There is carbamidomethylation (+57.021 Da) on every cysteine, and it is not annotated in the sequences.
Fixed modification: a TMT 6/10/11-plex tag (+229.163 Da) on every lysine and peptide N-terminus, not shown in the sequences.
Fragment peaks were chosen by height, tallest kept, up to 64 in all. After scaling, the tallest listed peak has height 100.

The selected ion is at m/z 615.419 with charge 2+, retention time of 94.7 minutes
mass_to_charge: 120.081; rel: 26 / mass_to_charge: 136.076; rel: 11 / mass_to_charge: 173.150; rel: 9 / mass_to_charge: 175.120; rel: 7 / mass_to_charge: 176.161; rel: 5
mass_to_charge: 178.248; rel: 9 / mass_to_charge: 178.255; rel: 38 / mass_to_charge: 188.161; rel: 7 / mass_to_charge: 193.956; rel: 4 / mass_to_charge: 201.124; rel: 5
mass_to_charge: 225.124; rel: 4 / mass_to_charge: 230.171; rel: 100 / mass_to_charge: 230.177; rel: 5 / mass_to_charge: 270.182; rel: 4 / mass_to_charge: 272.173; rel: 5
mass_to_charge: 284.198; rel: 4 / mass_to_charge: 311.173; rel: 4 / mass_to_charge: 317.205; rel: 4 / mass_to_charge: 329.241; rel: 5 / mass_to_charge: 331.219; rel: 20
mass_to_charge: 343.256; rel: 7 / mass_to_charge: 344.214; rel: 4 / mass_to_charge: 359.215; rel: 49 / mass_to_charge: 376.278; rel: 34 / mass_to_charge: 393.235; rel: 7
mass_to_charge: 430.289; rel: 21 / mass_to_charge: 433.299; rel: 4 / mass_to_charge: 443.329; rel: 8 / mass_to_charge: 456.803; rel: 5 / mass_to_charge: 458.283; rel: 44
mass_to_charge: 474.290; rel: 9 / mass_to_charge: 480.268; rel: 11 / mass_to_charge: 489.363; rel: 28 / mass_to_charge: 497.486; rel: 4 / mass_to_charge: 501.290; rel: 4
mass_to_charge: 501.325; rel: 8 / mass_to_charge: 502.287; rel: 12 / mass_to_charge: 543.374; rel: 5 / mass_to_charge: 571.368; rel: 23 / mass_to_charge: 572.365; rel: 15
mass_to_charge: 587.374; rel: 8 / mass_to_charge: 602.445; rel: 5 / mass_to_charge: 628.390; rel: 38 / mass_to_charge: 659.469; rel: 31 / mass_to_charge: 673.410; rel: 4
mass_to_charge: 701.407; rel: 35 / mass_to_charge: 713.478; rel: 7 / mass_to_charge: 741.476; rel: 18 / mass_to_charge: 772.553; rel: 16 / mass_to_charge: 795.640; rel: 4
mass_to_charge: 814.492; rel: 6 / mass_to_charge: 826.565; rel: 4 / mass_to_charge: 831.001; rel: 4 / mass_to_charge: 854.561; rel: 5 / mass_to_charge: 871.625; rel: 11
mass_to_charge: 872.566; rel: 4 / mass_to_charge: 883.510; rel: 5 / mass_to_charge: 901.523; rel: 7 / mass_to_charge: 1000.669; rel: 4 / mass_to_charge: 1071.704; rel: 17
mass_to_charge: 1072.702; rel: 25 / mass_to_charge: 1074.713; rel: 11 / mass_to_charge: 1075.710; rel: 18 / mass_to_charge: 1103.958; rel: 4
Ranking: {"EVIGILK": "low", "EVLGIIK": "low"}
Identified fragments, taking the likeliest candidate:
376.278,y1
489.363,y2
602.445,y3
659.469,y4
772.553,y5
871.625,y6
359.215,b1
458.283,b2
571.368,b3
628.390,b4
741.476,b5
854.561,b6
331.219,a1
430.289,a2
543.374,a3
713.478,a5
826.565,a6
270.182,int. VIG
284.198,int. IGI
230.171,whole tag

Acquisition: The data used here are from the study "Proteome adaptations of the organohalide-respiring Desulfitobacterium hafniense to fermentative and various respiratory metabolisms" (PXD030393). The sample was obtained from Desulfitobacterium hafniense DCB-2. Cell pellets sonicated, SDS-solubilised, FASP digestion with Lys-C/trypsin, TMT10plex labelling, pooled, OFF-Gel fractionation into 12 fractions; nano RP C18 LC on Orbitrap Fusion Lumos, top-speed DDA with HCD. Sample conditions: strain: DCB-2; material: cells; extract: OFF-Gel peptide fraction; fraction: 06. The proteins had been digested by trypsin. Instrument: Orbitrap Fusion Lumos (fragmentation by HCD).